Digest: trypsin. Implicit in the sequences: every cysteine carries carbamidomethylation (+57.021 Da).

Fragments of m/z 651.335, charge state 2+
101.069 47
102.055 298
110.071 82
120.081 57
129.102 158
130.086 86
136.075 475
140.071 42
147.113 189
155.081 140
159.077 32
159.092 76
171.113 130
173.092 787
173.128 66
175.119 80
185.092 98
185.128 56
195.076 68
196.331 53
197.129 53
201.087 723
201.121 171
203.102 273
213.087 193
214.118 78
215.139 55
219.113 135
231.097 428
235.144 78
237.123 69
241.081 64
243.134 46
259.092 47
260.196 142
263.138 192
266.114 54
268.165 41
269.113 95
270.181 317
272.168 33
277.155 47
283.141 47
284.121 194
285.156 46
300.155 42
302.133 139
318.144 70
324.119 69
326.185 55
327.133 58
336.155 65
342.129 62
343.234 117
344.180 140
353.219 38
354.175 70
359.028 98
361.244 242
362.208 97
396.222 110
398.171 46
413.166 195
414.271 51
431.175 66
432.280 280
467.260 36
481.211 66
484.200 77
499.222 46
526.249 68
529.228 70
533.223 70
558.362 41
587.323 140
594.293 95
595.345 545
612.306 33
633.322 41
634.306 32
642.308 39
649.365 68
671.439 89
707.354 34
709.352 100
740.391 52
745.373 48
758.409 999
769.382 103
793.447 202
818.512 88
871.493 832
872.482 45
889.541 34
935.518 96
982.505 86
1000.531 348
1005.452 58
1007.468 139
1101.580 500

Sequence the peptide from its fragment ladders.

For precursor m/z 651.335 and charge 2+: neutral mass 1300.655 Da.

The y ladder begins at 19.018 (water plus a proton) and is read from the C-terminus:
y1 147.113: +128.095 = K
y2 260.196: +113.083 = L/I
y3 361.244: +101.048 = T
y4 432.280: +71.036 = A
y5 595.345: +163.065 = Y
y6 758.409: +163.064 = Y
y7 871.493: +113.084 = L/I
y8 1000.531: +129.038 = E
y9 1101.580: +101.049 = T
The gap from the last y ion to the whole peptide (MH+) is 200.08, which corresponds to a gap that fits A + E (order open)

b ladder, starting at 1.007 for a proton, read from the N-terminus:
b2 201.087: +200.080 = a gap that fits A + E (order open)
b3 302.133: +101.046 = T
b4 431.175: +129.042 = E

Reading, N- to C-terminus: (200.080 Da)TELYYATLK (unresolved stretches are given as masses). L = Leu or Ile.

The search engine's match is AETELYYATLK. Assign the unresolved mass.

AE weighs 200.080, for the gap of 200.080.
Total: 1300.655 Da calculated, 1300.655 Da from the precursor.

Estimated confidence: very high, 99%
Interpreted peaks: 102.055 (imm E), 129.102 (y1-H2O), 130.086 (y1-NH3), 136.075 (imm Y), 147.113 (y1), 173.092 (a2), 197.129 (int. TL-H2O), 201.087 (b2), 203.102 (int. ET-CO), 213.087 (int. ET-H2O), 215.139 (int. TL), 231.097 (int. ET), 243.134 (int. EL), 260.196 (y2), 277.155 (int. LY), 284.121 (b3-H2O), 302.133 (b3), 318.144 (int. YAT-H2O), 327.133 (int. YY), 336.155 (int. YAT), 343.234 (y3-H2O), 344.180 (int. TEL), 361.244 (y3), 398.171 (int. YYA), 413.166 (b4-H2O), 414.271 (y4-H2O), 431.175 (b4), 432.280 (y4), 526.249 (b5-H2O), 595.345 (y5), 740.391 (y6-H2O), 758.409 (y6), 871.493 (y7), 1000.531 (y8), 1101.580 (y9)